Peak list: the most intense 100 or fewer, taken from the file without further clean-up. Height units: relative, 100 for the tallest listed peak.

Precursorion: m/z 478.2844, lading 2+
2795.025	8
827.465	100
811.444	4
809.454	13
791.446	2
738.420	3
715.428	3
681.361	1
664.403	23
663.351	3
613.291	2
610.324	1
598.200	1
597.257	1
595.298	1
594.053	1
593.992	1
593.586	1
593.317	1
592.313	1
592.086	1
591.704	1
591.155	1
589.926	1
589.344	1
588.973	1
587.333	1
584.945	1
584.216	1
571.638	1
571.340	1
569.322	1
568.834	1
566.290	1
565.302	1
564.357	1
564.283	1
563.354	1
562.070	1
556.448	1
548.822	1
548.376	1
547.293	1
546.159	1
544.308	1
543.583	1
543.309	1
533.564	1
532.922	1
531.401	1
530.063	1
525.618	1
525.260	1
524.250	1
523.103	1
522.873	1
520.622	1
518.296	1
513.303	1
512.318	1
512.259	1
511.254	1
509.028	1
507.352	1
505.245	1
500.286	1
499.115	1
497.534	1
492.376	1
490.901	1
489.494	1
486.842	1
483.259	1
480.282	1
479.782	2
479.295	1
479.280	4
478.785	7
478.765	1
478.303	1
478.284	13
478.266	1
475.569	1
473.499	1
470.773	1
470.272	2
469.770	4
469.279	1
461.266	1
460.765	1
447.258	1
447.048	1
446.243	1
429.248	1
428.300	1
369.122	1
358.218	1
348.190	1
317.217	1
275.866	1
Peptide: KYTFVVAK
Estimated confidence: 99%
PTMs: none | Elemental formula: C47H74N10O11 | Theoretical neutral mass: 954.5539 Da | Precursor mass error: +0.4 ppm | Explained intensity: 77% | Backbone bonds with an ion: 6 of 7 | Source protein: Large ribosomal subunit protein uL23 (rplW, Q18CF8) | Neutral mass: 954.554 Da | Residues the ladder does not order: F4-V5
Annotation: y3+ = 317.217, int TFV = 348.190, int TFVV = 447.258, precursor-H2O++ = 469.279, precursor-NH3++ = 469.770, precursor-NH3++ isotope = 470.272, precursor-NH3++ 2nd isotope = 470.773, precursor++ = 478.284, precursor++ isotope = 478.785, int YTFV = 511.254, int YTFV isotope = 512.259, y5+ = 563.354, y5+ isotope = 564.357, y6+ = 664.403, b6+ = 738.420, b7-H2O+ = 791.446, b7+ = 809.454, y7+ = 827.465

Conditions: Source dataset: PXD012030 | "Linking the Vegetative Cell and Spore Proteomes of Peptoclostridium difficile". Sample origin: Clostridioides difficile 630. The study compares the proteomes of Peptoclostridium difficile vegetative cells and spores. 15N-labelled vegetative cells are mixed with unlabelled spores for relative quantification of proteins shared or specific to each cell form. Sample conditions: strain: 630; method: 15N metabolic labelling; ZIC-HILIC fractionation; nanoLC FT-ICR MS/MS. The digesting enzyme was trypsin.